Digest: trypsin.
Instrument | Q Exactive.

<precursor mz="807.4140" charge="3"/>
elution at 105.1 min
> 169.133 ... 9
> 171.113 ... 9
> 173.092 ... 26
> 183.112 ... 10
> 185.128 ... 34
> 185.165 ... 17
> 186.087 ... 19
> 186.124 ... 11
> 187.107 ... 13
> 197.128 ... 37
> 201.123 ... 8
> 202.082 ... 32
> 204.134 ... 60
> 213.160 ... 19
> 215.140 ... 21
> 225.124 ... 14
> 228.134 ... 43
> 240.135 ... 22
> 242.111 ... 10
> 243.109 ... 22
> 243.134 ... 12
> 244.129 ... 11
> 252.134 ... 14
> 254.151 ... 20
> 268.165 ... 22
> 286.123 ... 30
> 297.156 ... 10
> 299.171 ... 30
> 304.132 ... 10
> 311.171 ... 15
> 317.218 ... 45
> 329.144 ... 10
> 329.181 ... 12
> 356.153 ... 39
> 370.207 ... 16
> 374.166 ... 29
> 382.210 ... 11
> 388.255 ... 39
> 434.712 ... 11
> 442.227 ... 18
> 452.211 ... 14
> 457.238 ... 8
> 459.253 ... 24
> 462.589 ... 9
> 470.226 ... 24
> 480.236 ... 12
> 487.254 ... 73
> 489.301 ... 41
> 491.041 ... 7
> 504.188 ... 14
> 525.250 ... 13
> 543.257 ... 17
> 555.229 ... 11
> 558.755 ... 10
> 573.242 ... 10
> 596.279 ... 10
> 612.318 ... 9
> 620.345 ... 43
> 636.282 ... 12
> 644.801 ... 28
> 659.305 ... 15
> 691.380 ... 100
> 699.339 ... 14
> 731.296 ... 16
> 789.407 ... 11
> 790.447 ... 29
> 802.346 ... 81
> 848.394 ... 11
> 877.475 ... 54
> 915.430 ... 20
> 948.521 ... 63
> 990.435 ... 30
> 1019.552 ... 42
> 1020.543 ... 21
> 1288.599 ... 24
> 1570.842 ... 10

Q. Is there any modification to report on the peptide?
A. None to report.

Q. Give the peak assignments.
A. internal VA = 171.113 | b2 = 173.092 | internal AL = 185.128 | internal NA = 186.087 | y2-18 = 186.124 | y2-17 = 187.107 | internal SN = 202.082 | y2 = 204.134 | internal NI = 228.134 | b3-18 = 242.111 | internal NQ = 243.109 | internal ICS-18 = 286.123 | internal ALN = 299.171 | internal ICS = 304.132 | y3 = 317.218 | internal AASV = 329.181 | b4-18 = 356.153 | internal ALNA = 370.207 | b4 = 374.166 | y4 = 388.255 | a5 = 459.253 | b5-17 = 470.226 | b5 = 487.254 | y5 = 489.301 | y6 = 620.345 | y7 = 691.380 | y8 = 790.447 | y9 = 877.475 | y10 = 948.521 | b10 = 990.435 | y11 = 1019.552 | b13 = 1288.599

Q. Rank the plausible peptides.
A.
#1 ATSNICSNQALNALAASVAMTALGK (0.99)

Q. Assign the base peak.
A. At m/z 691.380: y7, corresponding to the last 7 residues (AMTALGK), charge 1+.

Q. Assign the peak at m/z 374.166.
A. m/z 374.166, ion b4, the first 4 residues (ATSN), charge 1+.

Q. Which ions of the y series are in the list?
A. y2, y3, y4, y5, y6, y7, y8, y9, y10 and y11.

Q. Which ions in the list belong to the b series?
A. b2, b4, b5, b10 and b13.